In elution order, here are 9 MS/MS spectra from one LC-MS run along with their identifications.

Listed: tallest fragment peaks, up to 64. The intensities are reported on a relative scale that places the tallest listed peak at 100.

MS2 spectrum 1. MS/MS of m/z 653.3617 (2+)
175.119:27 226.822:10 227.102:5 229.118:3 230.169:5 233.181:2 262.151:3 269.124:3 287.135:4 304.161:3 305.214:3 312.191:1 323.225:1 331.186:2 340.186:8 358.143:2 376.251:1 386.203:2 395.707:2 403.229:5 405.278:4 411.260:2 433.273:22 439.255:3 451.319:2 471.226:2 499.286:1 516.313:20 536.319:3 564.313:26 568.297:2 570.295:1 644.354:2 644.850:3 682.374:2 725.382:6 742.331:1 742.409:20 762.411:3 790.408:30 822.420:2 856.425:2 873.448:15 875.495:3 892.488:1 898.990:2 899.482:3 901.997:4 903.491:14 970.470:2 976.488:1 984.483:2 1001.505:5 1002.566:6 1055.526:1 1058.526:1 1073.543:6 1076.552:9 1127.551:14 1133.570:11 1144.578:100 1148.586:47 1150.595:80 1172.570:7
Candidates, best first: {"[TMTpro]-QMPEIVER": "confident"}
Ions assigned: 175.119 (y1); 304.161 (y2); 403.229 (y3); 516.313 (y4); 742.409 (y6); 873.448 (y7); 433.273 (b1); 564.313 (b2); 790.408 (b4); 903.491 (b5); 1002.566 (b6); 287.135 (y2-17); 386.203 (y3-17); 499.286 (y4-17); 725.382 (y6-17); 856.425 (y7-17); 405.278 (a1); 536.319 (a2); 762.411 (a4); 875.495 (a5); 644.354 (precursor-18(2+)); 644.850 (precursor-17(2+)); 340.186 (int(PEI)); 358.143 (int(MPE)); 439.255 (int(PEIV)); 471.226 (int(MPEI)); 568.297 (int(PEIVE)); 305.214 (tag ion)

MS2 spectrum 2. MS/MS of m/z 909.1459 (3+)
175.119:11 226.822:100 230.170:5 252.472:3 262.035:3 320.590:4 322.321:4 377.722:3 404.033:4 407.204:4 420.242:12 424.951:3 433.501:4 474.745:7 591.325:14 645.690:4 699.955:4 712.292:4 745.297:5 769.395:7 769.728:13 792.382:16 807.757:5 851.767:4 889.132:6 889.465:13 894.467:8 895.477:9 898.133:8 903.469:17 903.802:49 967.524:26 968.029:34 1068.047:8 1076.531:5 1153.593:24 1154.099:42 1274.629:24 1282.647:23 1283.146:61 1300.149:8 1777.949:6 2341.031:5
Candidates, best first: {"[TMTpro]-DWADRPGEENK[TMTpro]VEAITMR": "probable"}
Ions assigned: 175.119 (y1); 407.204 (y3); 591.325 (y5); 1777.949 (y13); 889.465 (y13(2+)); 967.524 (y14(2+)); 1153.593 (y17(2+)); 769.395 (y17(3+)); 420.242 (b1); 792.382 (b4); 474.745 (b5(2+)); 1068.047 (b13(2+)); 903.469 (precursor-17(3+)); 769.728 (y17(3+)+i); 903.802 (precursor-17(3+)+i); 968.029 (y14(2+)+i); 1154.099 (y17(2+)+i)

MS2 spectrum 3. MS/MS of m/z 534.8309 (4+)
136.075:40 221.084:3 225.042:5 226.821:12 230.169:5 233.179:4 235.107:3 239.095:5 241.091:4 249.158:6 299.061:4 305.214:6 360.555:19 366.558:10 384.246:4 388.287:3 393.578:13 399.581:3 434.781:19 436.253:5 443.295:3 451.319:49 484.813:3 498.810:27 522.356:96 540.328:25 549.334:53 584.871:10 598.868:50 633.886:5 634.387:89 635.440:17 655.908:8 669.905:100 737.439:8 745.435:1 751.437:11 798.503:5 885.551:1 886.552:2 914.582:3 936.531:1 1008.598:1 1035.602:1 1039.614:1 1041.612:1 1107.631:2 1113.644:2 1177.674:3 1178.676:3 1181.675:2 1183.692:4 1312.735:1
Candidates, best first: {"[TMTpro]-MK[TMTpro]QTVAAYIAK[TMTpro]": "confident"}
Ions assigned: 451.319 (y1); 522.356 (y2); 635.440 (y3); 798.503 (y4); 436.253 (b1); 434.781 (b2(2+)); 498.810 (b3(2+)); 549.334 (b4(2+)); 598.868 (b5(2+)); 634.387 (b6(2+)); 669.905 (b7(2+)); 751.437 (b8(2+)); 540.328 (b4-18(2+)); 235.107 (int(AY)); 136.075 (immonium Y); 305.214 (tag ion)

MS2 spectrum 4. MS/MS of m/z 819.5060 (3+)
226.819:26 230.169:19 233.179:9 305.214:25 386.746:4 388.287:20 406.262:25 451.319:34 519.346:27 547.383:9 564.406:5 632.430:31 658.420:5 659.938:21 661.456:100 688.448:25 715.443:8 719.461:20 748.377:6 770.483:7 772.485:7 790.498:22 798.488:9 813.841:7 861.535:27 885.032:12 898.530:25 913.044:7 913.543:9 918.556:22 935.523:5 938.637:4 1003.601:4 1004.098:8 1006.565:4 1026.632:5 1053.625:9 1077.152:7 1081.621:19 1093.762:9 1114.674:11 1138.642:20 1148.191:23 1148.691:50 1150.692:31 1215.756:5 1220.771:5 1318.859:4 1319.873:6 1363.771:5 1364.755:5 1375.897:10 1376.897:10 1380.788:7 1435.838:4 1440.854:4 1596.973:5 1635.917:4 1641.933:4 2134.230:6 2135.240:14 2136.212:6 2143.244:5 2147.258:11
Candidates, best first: {"[TMTpro]-TLLSAAGYGPQK[TMTpro]PLK[TMTpro]": "confident"}
Ions assigned: 451.319 (y1); 564.406 (y2); 661.456 (y3); 1093.762 (y4); 547.383 (y4(2+)); 1318.859 (y6); 659.938 (y6(2+)); 1375.897 (y7); 688.448 (y7(2+)); 798.488 (y9(2+)); 913.044 (y12(2+)); 406.262 (b1); 519.346 (b2); 632.430 (b3); 719.461 (b4); 790.498 (b5); 861.535 (b6); 918.556 (b7); 1081.621 (b8); 1138.642 (b9); 898.530 (b12(2+)); 1003.601 (b14(2+)); 772.485 (b5-18); 1053.625 (a8); 658.420 (int(PQK[TMTpro])); 715.443 (int(GPQK[TMTpro])); 305.214 (tag ion); 913.543 (y12(2+)+i); 1004.098 (b14(2+)+i); 1319.873 (y6+i); 1376.897 (y7+i)

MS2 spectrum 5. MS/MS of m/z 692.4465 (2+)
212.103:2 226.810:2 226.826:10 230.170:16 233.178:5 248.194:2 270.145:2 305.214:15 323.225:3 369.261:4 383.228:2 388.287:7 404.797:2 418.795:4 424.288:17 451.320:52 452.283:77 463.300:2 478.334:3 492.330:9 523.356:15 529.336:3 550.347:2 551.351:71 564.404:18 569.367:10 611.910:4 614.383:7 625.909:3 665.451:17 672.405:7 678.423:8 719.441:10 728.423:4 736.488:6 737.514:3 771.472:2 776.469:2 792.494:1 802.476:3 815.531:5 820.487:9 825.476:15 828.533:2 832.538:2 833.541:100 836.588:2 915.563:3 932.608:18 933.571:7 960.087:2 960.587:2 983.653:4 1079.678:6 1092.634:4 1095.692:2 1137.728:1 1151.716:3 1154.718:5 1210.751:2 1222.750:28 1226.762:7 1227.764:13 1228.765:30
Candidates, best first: {"[TMTpro]-FVPATLK[TMTpro]": "confident"}
Ions assigned: 451.320 (y1); 564.404 (y2); 665.451 (y3); 736.488 (y4); 833.541 (y5); 932.608 (y6); 452.283 (b1); 551.351 (b2); 719.441 (b4); 820.487 (b5); 933.571 (b6); 815.531 (y5-18); 802.476 (b5-18); 915.563 (b6-18); 424.288 (a1); 523.356 (a2); 792.494 (a5); 270.145 (int(PAT)); 383.228 (int(PATL)); 305.214 (tag ion)
Likely co-fragmented peptide: [TMTpro]-K[TMTpro]VFPGLPNYK[TMTpro], 3+, precursor 692.43. Ions: 614.383 (y2); 728.423 (y3); 825.476 (y4); 836.588 (b2); 983.653 (b3); 1092.634 (y7); 1137.728 (b5)

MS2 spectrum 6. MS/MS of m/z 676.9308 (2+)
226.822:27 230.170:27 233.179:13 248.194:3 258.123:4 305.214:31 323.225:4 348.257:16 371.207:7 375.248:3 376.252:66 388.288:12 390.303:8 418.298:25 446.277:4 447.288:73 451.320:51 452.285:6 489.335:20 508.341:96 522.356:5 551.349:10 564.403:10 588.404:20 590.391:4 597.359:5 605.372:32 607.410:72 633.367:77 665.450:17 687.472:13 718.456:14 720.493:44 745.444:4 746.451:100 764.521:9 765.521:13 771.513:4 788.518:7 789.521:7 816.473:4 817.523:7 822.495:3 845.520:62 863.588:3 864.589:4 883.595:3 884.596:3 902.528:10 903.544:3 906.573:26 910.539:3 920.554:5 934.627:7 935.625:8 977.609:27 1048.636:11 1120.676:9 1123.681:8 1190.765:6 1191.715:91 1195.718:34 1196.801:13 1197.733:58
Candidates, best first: {"[TMTpro]-AAWLVGK[TMTpro]": "confident"}
Ions assigned: 451.320 (y1); 508.341 (y2); 607.410 (y3); 720.493 (y4); 906.573 (y5); 977.609 (y6); 376.252 (b1); 447.288 (b2); 633.367 (b3); 746.451 (b4); 845.520 (b5); 348.257 (a1); 605.372 (a3); 718.456 (a4); 817.523 (a5); 258.123 (int(AW)); 371.207 (int(AWL)); 305.214 (tag ion)
Likely co-fragmented peptide: [TMTpro]-LAVVTIK[TMTpro], 2+, precursor 676.46. Ions: 489.335 (b2); 564.403 (y2); 588.404 (b3); 665.450 (y3); 687.472 (b4); 764.521 (y4); 788.518 (b5); 863.588 (y5); 934.627 (y6)

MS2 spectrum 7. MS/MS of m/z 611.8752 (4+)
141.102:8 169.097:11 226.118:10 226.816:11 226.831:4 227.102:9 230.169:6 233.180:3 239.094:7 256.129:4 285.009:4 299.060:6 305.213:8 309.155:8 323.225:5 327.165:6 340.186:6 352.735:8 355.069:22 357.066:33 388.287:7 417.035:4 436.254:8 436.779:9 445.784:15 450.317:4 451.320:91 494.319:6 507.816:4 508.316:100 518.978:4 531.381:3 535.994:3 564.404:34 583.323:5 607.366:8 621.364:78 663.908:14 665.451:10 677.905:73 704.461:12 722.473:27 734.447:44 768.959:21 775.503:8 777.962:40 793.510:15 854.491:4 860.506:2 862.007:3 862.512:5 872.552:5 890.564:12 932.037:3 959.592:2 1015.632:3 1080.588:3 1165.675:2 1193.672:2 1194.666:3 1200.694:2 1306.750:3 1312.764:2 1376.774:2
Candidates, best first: {"[TMTpro]-MFK[TMTpro]PELLSPAGTLK[TMTpro]": "confident"}
Ions assigned: 451.320 (y1); 564.404 (y2); 665.451 (y3); 722.473 (y4); 793.510 (y5); 890.564 (y6); 445.784 (y6(2+)); 436.254 (b1); 583.323 (b2); 1015.632 (b3); 508.316 (b3(2+)); 621.364 (b5(2+)); 677.905 (b6(2+)); 734.447 (b7(2+)); 777.962 (b8(2+)); 862.007 (b10(2+)); 704.461 (y4-18); 352.735 (y4-18(2+)); 775.503 (y5-18); 872.552 (y6-18); 436.779 (y6-18(2+)); 959.592 (y7-18); 768.959 (b8-18(2+)); 932.037 (b12-18(2+)); 607.366 (precursor-18(4+)); 141.102 (int(PA-28)); 169.097 (int(PA)); 226.118 (int(PAG)); 227.102 (int(PE)); 256.129 (int(SPA)); 327.165 (int(PAGT)); 340.186 (int(PEL)); 305.213 (tag ion); 862.512 (b10(2+)+i)

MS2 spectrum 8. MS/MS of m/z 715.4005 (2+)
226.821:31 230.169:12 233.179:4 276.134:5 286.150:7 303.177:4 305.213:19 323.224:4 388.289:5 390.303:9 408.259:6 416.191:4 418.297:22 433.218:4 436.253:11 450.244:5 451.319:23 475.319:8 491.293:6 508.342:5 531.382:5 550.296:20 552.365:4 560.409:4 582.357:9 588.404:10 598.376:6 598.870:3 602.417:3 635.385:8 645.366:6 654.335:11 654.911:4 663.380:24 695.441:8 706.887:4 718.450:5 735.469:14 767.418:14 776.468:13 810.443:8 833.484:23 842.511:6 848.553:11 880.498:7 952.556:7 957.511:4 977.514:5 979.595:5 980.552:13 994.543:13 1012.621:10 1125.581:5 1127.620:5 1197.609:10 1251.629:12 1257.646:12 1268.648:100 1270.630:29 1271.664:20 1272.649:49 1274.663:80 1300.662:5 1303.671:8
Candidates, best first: {"[TMTpro]-MNILGFFQR": "confident"}
Ions assigned: 303.177 (y2); 450.244 (y3); 654.335 (y5); 767.418 (y6); 880.498 (y7); 994.543 (y8); 436.253 (b1); 550.296 (b2); 663.380 (b3); 776.468 (b4); 833.484 (b5); 980.552 (b6); 1127.620 (b7); 286.150 (y2-17); 433.218 (y3-17); 977.514 (y8-17); 645.366 (b3-18); 408.259 (a1); 635.385 (a3); 952.556 (a6); 706.887 (precursor-17(2+)); 305.213 (tag ion)

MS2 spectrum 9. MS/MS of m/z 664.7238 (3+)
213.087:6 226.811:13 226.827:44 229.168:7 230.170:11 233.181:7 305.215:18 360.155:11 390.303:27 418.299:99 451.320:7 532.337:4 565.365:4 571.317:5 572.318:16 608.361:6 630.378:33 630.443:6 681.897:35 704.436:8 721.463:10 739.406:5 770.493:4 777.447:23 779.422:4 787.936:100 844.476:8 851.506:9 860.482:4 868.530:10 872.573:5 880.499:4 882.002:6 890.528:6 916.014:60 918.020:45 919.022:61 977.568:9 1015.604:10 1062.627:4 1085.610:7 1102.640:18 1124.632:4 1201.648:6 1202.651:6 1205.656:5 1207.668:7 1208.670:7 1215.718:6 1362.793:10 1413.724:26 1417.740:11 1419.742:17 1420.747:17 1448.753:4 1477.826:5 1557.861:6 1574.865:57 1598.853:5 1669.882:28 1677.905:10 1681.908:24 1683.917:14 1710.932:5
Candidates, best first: {"[TMTpro]-LPDFLSFFGGK[TMTpro]R": "confident"}
Ions assigned: 721.463 (y4); 868.530 (y5); 1015.604 (y6); 1102.640 (y7); 1215.718 (y8); 608.361 (y8(2+)); 1362.793 (y9); 681.897 (y9(2+)); 1477.826 (y10); 739.406 (y10(2+)); 1574.865 (y11); 787.936 (y11(2+)); 418.299 (b1); 630.378 (b3); 777.447 (b4); 890.528 (b5); 977.568 (b6); 1124.632 (b7); 704.436 (y4-17); 851.506 (y5-17); 1085.610 (y7-17); 779.422 (y11-17(2+)); 390.303 (a1); 213.087 (int(PD)); 360.155 (int(PDF)); 305.215 (tag ion)

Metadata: The digest was prepared with trypsin. Acquired on Orbitrap Fusion Lumos.